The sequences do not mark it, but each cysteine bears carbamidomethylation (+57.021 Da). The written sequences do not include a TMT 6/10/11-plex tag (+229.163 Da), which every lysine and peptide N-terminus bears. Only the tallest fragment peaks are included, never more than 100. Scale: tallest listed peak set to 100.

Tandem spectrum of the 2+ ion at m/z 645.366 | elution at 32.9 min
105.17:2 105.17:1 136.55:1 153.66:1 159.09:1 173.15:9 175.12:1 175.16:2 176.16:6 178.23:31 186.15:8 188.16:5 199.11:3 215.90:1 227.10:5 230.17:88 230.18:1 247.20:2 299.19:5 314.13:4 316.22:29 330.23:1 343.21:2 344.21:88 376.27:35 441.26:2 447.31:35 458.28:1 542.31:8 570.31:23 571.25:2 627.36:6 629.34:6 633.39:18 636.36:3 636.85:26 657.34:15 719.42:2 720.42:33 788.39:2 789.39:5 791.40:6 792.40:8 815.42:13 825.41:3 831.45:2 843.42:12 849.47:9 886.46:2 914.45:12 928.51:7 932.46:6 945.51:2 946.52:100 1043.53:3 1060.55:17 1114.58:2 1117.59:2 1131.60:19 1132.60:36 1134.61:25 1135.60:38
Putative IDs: {"NPESWAK": 0.99}
Chemical formula: C53[13C]8H94N12[15N]2O16
Matched intensity: 69%
Bonds covered: 6 of 6
Order taken from the database: none
Peak identities:
imm(W) 159.09
int(PE-CO) 199.11
int(PE) 227.10
intact tag 230.17
int(PES) 314.13
a1 316.22
b1 344.21
y1 376.27
b2 441.26
y2 447.31
a3 542.31
b3 570.31
int(PESWA) 571.25
a4 629.34
y3 633.39
parent-H2O++ 636.36
parent-NH3++ 636.85
b4 657.34
y4 720.42
a5 815.42
b5-H2O 825.41
y5-H2O 831.45
b5 843.42
y5 849.47
a6 886.46
b6 914.45
y6-H2O 928.51
y6 946.52

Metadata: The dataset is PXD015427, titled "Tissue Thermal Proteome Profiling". The sample comes from Rattus norvegicus. The protein sample was treated with trypsin for digestion. Precursors were fragmented using HCD; instrument: Q Exactive.